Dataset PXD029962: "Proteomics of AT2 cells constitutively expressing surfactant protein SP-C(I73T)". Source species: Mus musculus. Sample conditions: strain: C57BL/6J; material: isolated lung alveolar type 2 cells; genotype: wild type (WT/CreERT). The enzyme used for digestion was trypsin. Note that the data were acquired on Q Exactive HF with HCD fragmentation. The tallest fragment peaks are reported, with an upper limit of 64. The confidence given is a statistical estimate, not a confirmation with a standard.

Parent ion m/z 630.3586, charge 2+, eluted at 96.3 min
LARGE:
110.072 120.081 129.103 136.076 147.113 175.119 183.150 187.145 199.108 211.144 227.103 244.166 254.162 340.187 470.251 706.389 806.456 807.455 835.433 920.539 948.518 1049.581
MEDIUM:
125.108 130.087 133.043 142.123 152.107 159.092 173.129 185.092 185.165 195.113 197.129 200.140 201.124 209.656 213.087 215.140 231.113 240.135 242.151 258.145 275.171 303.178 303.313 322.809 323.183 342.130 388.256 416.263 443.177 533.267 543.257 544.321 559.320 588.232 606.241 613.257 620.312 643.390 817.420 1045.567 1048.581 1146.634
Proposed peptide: LTPLEFGNLQK
Chance of being right: 99%
Mods: none
Formula: C58H94N14O17
Precursor error: +8.3 ppm
Intensity explained: 32%
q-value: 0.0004
Order not fixed by the main ion series: L1-T2, G7-N8
Peak labels: 147.113 (y1), 275.171 (y2), 388.256 (y3), 559.320 (y5), 706.389 (y6), 835.433 (y7), 948.518 (y8), 1045.567 (y9), 215.140 (b2), 129.103 (y1-H2O), 130.087 (y1-NH3), 258.145 (y2-NH3), 817.420 (y7-H2O), 197.129 (b2-H2O), 187.145 (a2), 340.187 (int. PLE), 120.081 (immonium F)